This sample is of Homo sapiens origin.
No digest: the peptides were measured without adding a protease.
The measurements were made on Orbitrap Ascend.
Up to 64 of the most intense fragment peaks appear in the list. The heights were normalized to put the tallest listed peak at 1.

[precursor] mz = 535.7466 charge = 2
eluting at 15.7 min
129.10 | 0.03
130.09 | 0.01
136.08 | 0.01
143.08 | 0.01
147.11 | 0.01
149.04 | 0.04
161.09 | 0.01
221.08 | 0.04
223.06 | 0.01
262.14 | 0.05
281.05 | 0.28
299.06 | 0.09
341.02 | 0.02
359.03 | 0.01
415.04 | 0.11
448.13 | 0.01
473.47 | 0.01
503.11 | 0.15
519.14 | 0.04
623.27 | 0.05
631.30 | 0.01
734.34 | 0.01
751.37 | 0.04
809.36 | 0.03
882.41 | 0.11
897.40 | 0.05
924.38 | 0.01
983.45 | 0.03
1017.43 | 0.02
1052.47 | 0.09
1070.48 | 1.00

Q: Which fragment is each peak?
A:
| m/z | ion |
|---|---|
| 147.11 | y1 |
| 262.14 | y2 |
| 623.27 | y5 |
| 751.37 | y6 |
| 882.41 | y7 |
| 983.45 | y8 |
| 809.36 | b7 |
| 924.38 | b8 |
| 129.10 | y1-18 |
| 130.09 | y1-17 |
| 734.34 | y6-17 |
| 161.09 | a2 |
| 1070.48 | prec |

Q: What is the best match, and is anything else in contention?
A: STMKTMEDK
ID confidence: almost certain, 99%

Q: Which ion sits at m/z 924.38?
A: The ion b8 accounts for m/z 924.38: the first 8 residues (STMKTMED), charge 1+.

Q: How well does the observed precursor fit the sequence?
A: Error in ppm: +0.2 (calculated m/z 535.7465).